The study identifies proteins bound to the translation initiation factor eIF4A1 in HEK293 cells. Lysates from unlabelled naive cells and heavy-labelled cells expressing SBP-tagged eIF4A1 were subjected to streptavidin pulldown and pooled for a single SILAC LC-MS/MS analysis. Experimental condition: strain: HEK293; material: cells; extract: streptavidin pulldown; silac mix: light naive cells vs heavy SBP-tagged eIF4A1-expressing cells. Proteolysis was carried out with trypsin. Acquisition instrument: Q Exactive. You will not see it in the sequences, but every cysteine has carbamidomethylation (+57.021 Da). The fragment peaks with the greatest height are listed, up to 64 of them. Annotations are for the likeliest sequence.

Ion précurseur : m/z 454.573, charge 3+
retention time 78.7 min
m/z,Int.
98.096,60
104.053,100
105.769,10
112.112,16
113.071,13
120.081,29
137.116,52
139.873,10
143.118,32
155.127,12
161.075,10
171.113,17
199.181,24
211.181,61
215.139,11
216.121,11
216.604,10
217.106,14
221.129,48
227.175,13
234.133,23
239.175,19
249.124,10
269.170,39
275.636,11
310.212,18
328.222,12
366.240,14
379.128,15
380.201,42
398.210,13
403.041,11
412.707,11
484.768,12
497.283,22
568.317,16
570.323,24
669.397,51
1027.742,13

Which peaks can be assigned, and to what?
104.05 = M immonium, 137.12 = y1-H2O+, 380.20 = y3-H2O+, 269.17 = y2+, 120.08 = F immonium, 199.18 = a2+, 497.28 = y4+, 310.21 = b3-H2O+, 568.32 = y5+, 398.21 = y3+, 227.18 = b2+, 155.13 = y1+, 328.22 = b3+

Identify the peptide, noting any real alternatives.
1. LLTFMGMAVENK(+8) | very strong